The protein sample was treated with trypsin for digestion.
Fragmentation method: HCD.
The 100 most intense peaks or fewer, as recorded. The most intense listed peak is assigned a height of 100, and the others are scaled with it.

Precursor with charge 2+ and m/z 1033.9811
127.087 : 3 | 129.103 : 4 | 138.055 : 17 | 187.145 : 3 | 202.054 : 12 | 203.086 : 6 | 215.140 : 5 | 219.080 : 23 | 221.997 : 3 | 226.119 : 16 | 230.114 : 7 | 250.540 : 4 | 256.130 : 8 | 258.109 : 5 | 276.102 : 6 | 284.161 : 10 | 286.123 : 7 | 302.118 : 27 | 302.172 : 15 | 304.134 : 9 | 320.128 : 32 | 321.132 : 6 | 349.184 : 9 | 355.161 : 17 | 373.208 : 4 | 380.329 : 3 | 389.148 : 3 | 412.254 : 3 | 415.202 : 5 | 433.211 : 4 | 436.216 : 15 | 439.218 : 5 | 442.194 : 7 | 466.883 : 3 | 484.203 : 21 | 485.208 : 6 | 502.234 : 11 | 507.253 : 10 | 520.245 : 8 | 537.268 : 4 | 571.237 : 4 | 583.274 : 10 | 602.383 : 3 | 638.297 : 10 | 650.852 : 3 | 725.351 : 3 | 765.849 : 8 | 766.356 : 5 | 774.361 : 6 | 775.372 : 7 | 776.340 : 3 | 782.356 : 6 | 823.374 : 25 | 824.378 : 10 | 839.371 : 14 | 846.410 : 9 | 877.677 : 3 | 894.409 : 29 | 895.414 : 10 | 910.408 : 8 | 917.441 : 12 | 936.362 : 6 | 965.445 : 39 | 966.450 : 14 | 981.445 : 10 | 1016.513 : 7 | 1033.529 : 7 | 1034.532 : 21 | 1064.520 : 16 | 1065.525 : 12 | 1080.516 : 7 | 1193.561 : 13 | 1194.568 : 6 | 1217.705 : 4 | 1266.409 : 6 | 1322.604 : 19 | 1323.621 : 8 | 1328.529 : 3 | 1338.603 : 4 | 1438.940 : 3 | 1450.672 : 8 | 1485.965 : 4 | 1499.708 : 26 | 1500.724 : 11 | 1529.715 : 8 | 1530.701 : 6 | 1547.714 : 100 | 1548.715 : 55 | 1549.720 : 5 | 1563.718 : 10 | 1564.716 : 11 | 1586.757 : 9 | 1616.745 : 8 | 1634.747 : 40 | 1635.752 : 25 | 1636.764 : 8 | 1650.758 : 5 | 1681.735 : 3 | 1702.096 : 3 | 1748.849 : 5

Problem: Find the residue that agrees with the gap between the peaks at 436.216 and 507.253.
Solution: The spacing of 71.037 matches alanine (A), whose residue mass is 71.037.

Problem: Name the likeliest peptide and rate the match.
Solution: AM(+15.99)TLSPQEEVAAGQMASSSR, 99%

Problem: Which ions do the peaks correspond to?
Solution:
187.145	internal TL-CO
203.086	internal MA
215.140	internal TL
219.080	b2
226.119	internal PQ
230.114	internal QE-CO
256.130	b3-CH4SO
258.109	internal QE
284.161	internal TLS-H2O
302.118	b3-H2O
302.172	internal TLS
320.128	b3
321.132	b3 iso1
349.184	y3
355.161	internal PQE
415.202	b4-H2O
433.211	b4
436.216	y4
442.194	internal SPQE
484.203	internal PQEE
485.208	internal PQEE iso1
502.234	b5-H2O
507.253	y5
520.245	b5
583.274	internal PQEEV
638.297	y6
765.849	y15-NH3++
766.356	y15-NH3++ iso1
774.361	y15++
823.374	y8
824.378	y8 iso1
894.409	y9
895.414	y9 iso1
965.445	y10
966.450	y10 iso1
1064.520	y11
1065.525	y11 iso1
1193.561	y12
1194.568	y12 iso1
1322.604	y13
1450.672	y14
1529.715	y15-H2O
1547.714	y15
1548.715	y15 iso1
1549.720	y15 iso2
1616.745	y16-H2O
1634.747	y16
1635.752	y16 iso1
1636.764	y16 iso2